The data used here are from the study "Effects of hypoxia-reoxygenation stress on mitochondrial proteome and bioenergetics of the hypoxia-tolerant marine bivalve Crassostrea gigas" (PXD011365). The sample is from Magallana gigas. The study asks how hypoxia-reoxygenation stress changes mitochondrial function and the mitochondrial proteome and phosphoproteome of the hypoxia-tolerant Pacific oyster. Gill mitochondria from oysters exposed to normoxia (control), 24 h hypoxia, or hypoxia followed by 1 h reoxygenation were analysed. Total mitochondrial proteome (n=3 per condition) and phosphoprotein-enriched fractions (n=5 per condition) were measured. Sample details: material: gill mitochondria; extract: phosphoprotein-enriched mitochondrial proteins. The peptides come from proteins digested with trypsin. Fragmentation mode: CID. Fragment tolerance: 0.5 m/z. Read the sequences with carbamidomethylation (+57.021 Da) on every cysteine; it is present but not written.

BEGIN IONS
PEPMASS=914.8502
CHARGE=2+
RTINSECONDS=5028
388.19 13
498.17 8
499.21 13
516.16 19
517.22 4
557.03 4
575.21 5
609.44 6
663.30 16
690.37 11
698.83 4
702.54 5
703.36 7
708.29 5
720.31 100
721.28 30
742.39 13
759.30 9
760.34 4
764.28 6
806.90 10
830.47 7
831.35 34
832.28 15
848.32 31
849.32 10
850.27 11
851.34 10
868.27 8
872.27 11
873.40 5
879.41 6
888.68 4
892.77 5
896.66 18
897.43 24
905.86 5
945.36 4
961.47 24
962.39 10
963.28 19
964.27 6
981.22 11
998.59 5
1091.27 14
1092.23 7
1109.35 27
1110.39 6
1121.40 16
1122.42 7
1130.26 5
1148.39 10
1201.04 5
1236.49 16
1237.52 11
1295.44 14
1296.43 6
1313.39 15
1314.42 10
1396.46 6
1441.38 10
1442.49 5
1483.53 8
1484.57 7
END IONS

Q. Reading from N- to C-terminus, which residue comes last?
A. It is histidine (H).

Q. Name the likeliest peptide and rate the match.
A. ESESCDCLQGFQMTH
Confidence in the match: confident

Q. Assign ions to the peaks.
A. y3 388.19 | y4 516.16 | y5 663.30 | y6 720.31 | y7 848.32 | y8 961.47 | y9 1121.40 | y10 1236.49 | y11 1396.46 | y11++ 698.83 | y12 1483.53 | y12++ 742.39 | y13++ 806.90 | b6 708.29 | b7 868.27 | b8 981.22 | b9 1109.35 | b11 1313.39 | b12 1441.38 | y4-H2O 498.17 | y4-NH3 499.21 | y6-NH3 703.36 | y7-H2O 830.47 | y7-NH3 831.35 | b5-H2O 575.21 | b8-H2O 963.28 | b9-H2O 1091.27 | b10-H2O 1148.39 | b11-H2O 1295.44 | y14++ or b7-H2O 850.27 | parent-H2O++ 905.86 | y4 isotope 517.22 | y6 isotope 721.28 | y7-NH3 isotope 832.28 | y7 isotope 849.32 | y8 isotope 962.39 | b8-H2O isotope 964.27 | b9 isotope 1110.39 | y9 isotope 1122.42 | y10 isotope 1237.52 | b11 isotope 1314.42 | b12 isotope 1442.49 | y12 isotope 1484.57

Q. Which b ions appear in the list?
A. b6, b7, b8, b9, b11 and b12.